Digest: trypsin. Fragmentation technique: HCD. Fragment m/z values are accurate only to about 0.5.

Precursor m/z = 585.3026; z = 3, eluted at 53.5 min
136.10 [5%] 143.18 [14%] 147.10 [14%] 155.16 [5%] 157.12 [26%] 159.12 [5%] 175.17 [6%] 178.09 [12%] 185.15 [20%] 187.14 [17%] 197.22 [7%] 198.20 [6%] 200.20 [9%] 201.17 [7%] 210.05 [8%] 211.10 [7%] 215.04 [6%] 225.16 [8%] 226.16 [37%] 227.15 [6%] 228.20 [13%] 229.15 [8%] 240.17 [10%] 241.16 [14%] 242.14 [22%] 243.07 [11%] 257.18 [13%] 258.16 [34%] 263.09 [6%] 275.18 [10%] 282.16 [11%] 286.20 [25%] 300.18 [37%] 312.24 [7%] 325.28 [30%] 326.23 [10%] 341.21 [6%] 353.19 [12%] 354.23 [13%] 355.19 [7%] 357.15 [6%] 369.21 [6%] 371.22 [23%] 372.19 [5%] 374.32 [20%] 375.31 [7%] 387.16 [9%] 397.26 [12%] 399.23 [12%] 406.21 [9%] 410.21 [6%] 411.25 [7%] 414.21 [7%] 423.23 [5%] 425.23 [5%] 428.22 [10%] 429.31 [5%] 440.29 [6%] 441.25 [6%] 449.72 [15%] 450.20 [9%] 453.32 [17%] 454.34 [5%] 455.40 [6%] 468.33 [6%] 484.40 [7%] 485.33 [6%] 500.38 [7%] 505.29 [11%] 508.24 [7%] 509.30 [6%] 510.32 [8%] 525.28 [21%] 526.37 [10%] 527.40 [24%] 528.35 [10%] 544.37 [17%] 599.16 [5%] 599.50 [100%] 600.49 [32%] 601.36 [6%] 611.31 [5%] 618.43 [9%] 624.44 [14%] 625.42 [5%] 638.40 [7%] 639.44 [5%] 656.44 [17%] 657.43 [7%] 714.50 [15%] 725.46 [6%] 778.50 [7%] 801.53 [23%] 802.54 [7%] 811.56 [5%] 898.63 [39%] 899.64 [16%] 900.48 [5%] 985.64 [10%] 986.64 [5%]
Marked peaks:
  147.10 y1 +K
  275.18 y2 +Q
  374.32 y3 +V
  599.50 y5 +PQ
  300.18 y5++
  714.50 y6 +D
  801.53 y7 +S
  898.63 y8 +P
  449.72 y8++
  985.64 y9 +S
  157.12 b2 +VG
  286.20 b3 +E
  527.40 b5 +LQ
  656.44 b6 +E
  510.32 b5-NH3
  638.40 b6-H2O
  258.16 a3
  375.31 y3 13C
  528.35 b5 13C
  600.49 y5 13C
  657.43 b6 13C
  802.54 y7 13C
  899.64 y8 13C
  986.64 y9 13C
Match: VGELQELSPSDPQVQK [99%]
Modifications: none | Formula: C75H124N20O28 | Precursor error: -1.9 ppm | Backbone bonds with an ion: 12 of 15 | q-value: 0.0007 | Order not shown by the fragments: V1-G2, L4-Q5, P12-Q13